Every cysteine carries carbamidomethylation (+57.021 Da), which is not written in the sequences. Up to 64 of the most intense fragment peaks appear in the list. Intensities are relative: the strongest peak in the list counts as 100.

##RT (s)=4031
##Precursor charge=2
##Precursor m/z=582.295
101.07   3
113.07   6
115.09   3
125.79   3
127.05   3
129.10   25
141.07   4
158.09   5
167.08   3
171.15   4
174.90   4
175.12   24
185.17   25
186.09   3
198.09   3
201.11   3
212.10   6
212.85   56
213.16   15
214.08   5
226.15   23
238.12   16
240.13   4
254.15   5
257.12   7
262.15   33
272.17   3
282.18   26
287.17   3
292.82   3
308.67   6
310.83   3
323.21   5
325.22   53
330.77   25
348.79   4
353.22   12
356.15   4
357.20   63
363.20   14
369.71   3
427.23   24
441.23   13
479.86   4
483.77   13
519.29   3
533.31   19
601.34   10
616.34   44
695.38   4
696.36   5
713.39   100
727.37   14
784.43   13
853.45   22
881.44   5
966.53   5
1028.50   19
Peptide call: VLS[+79.9663]APPKESR [99%]
Chemical formula: C47H83N14O18P
Theoretical neutral mass: 1162.5747 Da
Share of listed intensity explained: 58%
Cleavages seen: 7 of 9
From protein: RAS protein activator like-3 (RASAL3, Q86YV0)
Neutral mass: 1162.575 Da
Annotation: 158.09: y1-NH3 | 175.12: y1 | 185.17: a2 | 213.16: b2 | 226.15: PK internal | 262.15: y2 | 282.18: b3-H3PO4 | 308.67: y5^2 | 323.21: PPK internal | 353.22: b4-H3PO4 | 357.20: y6^2 | 427.23: y8-H3PO4^2 | 483.77: y9-H3PO4^2 | 519.29: y4 | 533.31: precursor-H3PO4^2 | 616.34: y5 | 695.38: y6-H2O | 696.36: y6-NH3 | 713.39: y6 | 784.43: y7 | 853.45: y8-H3PO4

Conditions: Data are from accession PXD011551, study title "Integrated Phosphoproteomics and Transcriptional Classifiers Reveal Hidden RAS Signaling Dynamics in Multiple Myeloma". Sample organism: Homo sapiens. Cleaved with trypsin. Note that the data were acquired on Q Exactive Plus with HCD fragmentation.